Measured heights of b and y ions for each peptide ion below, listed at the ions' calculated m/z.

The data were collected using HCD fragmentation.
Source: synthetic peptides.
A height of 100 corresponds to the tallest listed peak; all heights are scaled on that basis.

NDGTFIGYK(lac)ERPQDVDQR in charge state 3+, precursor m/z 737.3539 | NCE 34
- 175.119|14 (y1)
- 230.077|29 (b2)
- 287.099|8 (b3)
- 303.178|100 (y2)
- 388.146|8 (b4)
- 418.204|1 (y3)
- 507.260|4 (y8^2)
- 517.273|18 (y4)
- 535.215|2 (b5)
- 571.781|3 (y9^2)
- 671.839|6 (y10^2)
- 705.320|1 (b7)
- 753.371|8 (y11^2)
- 760.358|1 (y6)
- 781.882|79 (y12^2)
- 838.424|38 (y13^2)
- 857.411|11 (y7)
- 911.958|32 (y14^2)
- 962.482|11 (y15^2)
- 990.992|20 (y16^2)
- 1048.506|5 (y17^2)

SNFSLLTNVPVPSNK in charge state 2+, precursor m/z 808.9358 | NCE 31
- 147.113|31 (y1)
- 202.082|26 (b2)
- 261.156|13 (y2)
- 348.188|6 (y3)
- 349.151|16 (b3)
- 436.183|8 (b4)
- 445.241|100 (y4)
- 544.309|2 (y5)
- 549.267|4 (b5)
- 641.362|45 (y6)
- 740.430|3 (y7)
- 763.398|2 (b7)
- 765.420|8 (y14^2)
- 854.473|12 (y8)
- 877.441|1 (b8)
- 955.521|18 (y9)
- 976.510|1 (b9)
- 1068.605|16 (y10)
- 1073.563|2 (b10)
- 1172.631|2 (b11)
- 1181.689|3 (y11)
- 1268.721|2 (y12)
- 1269.684|1 (b12)

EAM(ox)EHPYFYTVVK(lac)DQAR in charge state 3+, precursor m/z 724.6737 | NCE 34
- 175.119|42 (y1)
- 201.087|4 (b2)
- 246.156|8 (y2)
- 345.182|5 (y5^2)
- 374.215|30 (y3)
- 394.717|13 (y6^2)
- 489.242|37 (y4)
- 511.208|3 (b8^2)
- 614.224|14 (b5)
- 643.263|4 (b10^2)
- 689.358|74 (y5)
- 788.426|100 (y6)
- 874.340|9 (b7)
- 887.495|33 (y7)
- 988.542|28 (y8)
- 1021.408|25 (b8)
- 1151.605|3 (y9)
- 1184.472|8 (b9)
- 1285.519|8 (b10)
- 1384.588|4 (b11)
- 1558.790|4 (y12)